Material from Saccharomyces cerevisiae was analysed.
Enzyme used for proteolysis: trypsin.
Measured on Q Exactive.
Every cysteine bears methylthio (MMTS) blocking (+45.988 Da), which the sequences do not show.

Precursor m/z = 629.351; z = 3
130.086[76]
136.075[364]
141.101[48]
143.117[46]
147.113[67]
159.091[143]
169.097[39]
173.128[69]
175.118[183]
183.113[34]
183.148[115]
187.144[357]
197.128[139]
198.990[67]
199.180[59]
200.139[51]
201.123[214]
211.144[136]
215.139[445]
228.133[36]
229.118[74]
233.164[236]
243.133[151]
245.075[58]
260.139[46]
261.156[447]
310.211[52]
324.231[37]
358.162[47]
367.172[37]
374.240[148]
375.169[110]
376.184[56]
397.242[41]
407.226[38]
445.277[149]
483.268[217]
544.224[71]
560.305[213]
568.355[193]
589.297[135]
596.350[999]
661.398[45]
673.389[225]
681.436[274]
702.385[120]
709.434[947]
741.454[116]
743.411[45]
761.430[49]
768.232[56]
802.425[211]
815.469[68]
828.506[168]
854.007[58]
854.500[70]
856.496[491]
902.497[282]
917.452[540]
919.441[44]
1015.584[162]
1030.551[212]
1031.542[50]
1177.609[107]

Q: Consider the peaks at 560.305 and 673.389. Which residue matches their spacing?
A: For a gap of 113.084, the match is leucine or isoleucine (L/I), with residue mass 113.084.

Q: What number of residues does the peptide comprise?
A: 18 residues.

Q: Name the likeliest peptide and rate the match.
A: SRAPAIIFIDELDAIGGK - almost certain

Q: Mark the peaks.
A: {"y(1) +K": 147.113, "y(3) +GG": 261.156, "y(4) +I": 374.240, "y(5) +A": 445.277, "y(6) +D": 560.305, "y(7) +L": 673.389, "y(8) +E": 802.425, "y(9) +D": 917.452, "y(10) +I": 1030.551, "y(11) +F": 1177.609, "y(13)++ +II": 702.385, "b(5)": 483.268, "b(6) +I": 596.350, "b(7) +I": 709.434, "b(8) +F": 856.496, "y(1)-NH3": 130.086, "a(6)": 568.355, "a(7)": 681.436, "a(8)": 828.506, "int. AP-CO": 141.101, "int. AP": 169.097, "int. ID-CO": 201.123, "int. EL-CO": 215.139, "int. IGG": 228.133, "int. ID": 229.118, "int. EL": 243.133, "int. DE": 245.075, "int. IDE": 358.162, "int. FID": 376.184}

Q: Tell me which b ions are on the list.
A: b5, b6, b7 and b8.

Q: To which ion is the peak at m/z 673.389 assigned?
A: The ion at m/z 673.389 is y(7), corresponding to the last 7 residues (LDAIGGK), charge 1+.

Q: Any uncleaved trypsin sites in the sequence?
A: Yes: after R2 (1 in all).